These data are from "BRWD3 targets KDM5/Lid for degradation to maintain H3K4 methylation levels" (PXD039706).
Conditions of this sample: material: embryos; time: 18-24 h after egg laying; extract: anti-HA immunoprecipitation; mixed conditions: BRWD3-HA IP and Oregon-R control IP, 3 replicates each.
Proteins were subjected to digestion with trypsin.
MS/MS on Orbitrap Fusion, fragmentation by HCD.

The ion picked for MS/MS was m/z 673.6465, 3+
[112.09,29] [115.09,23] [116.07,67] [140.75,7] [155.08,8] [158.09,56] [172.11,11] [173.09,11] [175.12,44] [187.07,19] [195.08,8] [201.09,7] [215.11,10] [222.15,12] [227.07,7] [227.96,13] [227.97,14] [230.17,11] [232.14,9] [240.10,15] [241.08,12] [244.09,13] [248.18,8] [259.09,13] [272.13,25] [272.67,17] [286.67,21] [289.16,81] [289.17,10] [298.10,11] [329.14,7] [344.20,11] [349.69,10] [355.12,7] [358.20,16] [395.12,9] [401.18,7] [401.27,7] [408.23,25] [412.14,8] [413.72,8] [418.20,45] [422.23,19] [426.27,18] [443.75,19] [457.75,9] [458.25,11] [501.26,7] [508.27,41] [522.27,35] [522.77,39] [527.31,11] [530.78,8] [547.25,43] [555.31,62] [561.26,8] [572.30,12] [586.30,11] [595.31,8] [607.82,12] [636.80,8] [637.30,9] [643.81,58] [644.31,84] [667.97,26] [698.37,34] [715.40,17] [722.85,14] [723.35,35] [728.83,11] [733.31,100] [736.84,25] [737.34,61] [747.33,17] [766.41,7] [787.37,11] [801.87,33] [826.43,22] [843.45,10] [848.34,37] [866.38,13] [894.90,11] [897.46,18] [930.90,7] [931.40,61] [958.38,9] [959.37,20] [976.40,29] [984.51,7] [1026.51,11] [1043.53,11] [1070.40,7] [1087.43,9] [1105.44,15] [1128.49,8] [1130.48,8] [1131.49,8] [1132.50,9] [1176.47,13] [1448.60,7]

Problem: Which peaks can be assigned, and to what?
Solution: 112.09 [imm R-NH3], 158.09 [y1-NH3], 173.09 [internal-AE-CO], 175.12 [y1], 187.07 [internal-GE], 201.09 [internal-AE], 215.11 [y2-NH3], 222.15 [b2++], 230.17 [cleaved tag], 232.14 [y2], 241.08 [internal-EE-H2O], 244.09 [internal-QD], 259.09 [internal-EE], 272.13 [y3-NH3], 286.67 [b3++], 289.16 [y3], 329.14 [internal-QAE], 349.69 [b4-NH3++], 358.20 [b4++], 401.18 [y4-NH3], 413.72 [b5-NH3++], 418.20 [y4], 422.23 [b5++], 426.27 [b2-NH3], 457.75 [b6++], 522.27 [b7++], 522.77 [b7++ M+1], 547.25 [y5], 555.31 [b3-NH3], 586.30 [b8++], 643.81 [b9++], 644.31 [b9++ M+1], 667.97 [precursor-NH3+++], 698.37 [b4-NH3], 715.40 [b4], 733.31 [y7], 736.84 [b11++], 826.43 [b5-NH3], 843.45 [b5], 848.34 [y8], 897.46 [b6-NH3], 958.38 [y9-H2O], 959.37 [y9-NH3], 976.40 [y9], 1026.51 [b7-NH3], 1043.53 [b7], 1087.43 [y10-H2O], 1105.44 [y10], 1176.47 [y11]

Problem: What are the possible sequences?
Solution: [+229.1629]-GREE[+14.0157]QAEQDGEEEGGR (confidence 90%)

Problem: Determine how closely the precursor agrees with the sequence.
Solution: The calculated value is m/z 673.6453, and the resulting error is +1.8 ppm.

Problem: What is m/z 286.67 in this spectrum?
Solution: At m/z 286.67: b3++, corresponding to the first 3 residues (GRE), charge 2+.